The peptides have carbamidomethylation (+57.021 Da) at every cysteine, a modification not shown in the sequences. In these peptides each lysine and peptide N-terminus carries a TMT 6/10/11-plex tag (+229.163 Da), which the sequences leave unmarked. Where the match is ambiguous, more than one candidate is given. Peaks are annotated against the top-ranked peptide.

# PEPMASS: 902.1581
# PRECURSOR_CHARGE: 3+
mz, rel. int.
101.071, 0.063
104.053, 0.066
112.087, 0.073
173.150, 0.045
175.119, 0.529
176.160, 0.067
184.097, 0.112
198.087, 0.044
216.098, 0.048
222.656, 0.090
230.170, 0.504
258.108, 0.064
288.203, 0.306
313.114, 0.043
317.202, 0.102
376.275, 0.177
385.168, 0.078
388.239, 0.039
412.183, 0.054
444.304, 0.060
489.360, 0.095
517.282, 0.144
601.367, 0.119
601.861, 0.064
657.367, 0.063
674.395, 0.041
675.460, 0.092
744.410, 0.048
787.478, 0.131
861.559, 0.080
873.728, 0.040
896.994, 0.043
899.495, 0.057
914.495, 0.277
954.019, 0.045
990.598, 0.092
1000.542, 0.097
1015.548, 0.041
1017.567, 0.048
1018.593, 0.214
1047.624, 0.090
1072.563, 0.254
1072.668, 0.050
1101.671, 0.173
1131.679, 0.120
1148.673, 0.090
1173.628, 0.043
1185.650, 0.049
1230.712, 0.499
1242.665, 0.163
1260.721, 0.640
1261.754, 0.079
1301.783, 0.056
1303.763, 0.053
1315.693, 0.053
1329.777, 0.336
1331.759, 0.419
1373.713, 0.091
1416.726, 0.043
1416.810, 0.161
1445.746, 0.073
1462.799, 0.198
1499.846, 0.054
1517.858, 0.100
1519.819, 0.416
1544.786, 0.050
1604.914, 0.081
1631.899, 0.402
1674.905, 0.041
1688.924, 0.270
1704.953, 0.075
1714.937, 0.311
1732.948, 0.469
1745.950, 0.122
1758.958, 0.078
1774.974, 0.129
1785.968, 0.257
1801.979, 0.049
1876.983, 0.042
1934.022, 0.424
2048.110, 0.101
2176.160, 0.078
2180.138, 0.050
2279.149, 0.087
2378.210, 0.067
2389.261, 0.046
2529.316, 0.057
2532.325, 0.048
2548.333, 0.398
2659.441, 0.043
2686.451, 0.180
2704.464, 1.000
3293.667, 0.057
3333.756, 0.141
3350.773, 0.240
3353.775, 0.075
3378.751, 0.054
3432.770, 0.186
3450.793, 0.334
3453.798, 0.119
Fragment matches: y(1)+ +R at 175.119; y(2)+ +I at 288.203; y(5)+ +AIE at 601.367; y(8)+ +PSE at 914.495; y(9)+ +T at 1015.548; y(10)+ +G at 1072.563; y(11)+ +L at 1185.650; y(12)+ +G at 1242.665; y(13)+ +M at 1373.713; b(1)+ +S at 317.202; b(5)+ at 1018.593; b(6)+ +L at 1131.679; b(7)+ +E at 1260.721; b(8)+ +A at 1331.759; b(9)+ +M at 1462.799; b(10)+ +G at 1519.819; a(5)+ at 990.598; a(8)+ at 1303.763; precursor+ at 2704.464; immonium Q at 101.071; immonium M at 104.053; immonium R-NH3 at 112.087; intact tag at 230.170
Matches:
  SSQKELEAMGLGTPSEAIEIR - 0.99
Mods: only the fixed ones
Formula: C110[13C]8H200N28[15N]2O39S
Explained intensity: 39%
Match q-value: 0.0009
Source protein: Isoform 2 of Transforming acidic coiled-coil-containing protein 2 (TACC2, O95359-2)
Organism: Homo sapiens
Neutral mass: 2703.452 Da
Order not shown by the fragments: S2-E5, P14-E16, A17-E19

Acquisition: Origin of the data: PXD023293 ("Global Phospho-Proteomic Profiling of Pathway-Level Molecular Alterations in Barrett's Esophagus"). The sample comes from Homo sapiens. Recorded for this sample: material: esophageal biopsy; multiplexed: Barrett's esophagus, paired adjacent normal and non-Barrett's control biopsies. The peptides result from digestion with trypsin. Spectrometer: Q Exactive HF-X. Fragment peaks have been charge-reduced to 1+ wherever their charge could be determined.